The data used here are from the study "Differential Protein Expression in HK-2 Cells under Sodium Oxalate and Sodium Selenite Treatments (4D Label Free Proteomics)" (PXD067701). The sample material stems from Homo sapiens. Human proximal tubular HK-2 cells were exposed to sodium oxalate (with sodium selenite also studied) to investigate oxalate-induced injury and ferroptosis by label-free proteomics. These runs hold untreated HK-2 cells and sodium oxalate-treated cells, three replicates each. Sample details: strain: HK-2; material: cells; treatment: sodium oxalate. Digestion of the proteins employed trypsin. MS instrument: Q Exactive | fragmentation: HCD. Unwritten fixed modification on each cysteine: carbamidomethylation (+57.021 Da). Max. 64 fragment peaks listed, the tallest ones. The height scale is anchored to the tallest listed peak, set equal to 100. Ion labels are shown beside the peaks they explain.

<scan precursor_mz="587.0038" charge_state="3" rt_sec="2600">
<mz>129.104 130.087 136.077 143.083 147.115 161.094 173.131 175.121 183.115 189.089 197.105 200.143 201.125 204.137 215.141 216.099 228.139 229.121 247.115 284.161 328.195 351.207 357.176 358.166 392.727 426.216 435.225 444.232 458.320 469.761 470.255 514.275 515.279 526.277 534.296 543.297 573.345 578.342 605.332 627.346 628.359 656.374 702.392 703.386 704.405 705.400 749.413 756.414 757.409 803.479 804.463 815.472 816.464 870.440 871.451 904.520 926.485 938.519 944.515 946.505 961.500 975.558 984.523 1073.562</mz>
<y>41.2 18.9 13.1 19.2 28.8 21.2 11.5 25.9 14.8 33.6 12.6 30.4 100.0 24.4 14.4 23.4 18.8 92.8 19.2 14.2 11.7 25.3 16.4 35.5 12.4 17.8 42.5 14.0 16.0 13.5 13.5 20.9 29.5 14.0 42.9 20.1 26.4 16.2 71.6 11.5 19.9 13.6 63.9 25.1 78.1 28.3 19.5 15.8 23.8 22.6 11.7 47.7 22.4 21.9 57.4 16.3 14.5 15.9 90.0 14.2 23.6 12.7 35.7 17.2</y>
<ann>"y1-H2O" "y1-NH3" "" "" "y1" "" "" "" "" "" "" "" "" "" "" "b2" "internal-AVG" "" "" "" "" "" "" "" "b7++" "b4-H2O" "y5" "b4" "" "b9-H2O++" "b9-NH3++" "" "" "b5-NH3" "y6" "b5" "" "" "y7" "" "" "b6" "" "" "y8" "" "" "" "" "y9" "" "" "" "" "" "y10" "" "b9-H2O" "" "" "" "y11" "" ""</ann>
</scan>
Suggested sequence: SQGK[Carbamyl]VLQATVVAVGSGSK
How sure: 90%
Theoretical neutral mass: 1757.9636 Da; Matched intensity: 31%; Bonds covered: 12 of 17; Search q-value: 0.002; Protein match: 10 kDa heat shock protein, mitochondrial (HSPE1, P61604); Precursor neutral mass: 1757.990 Da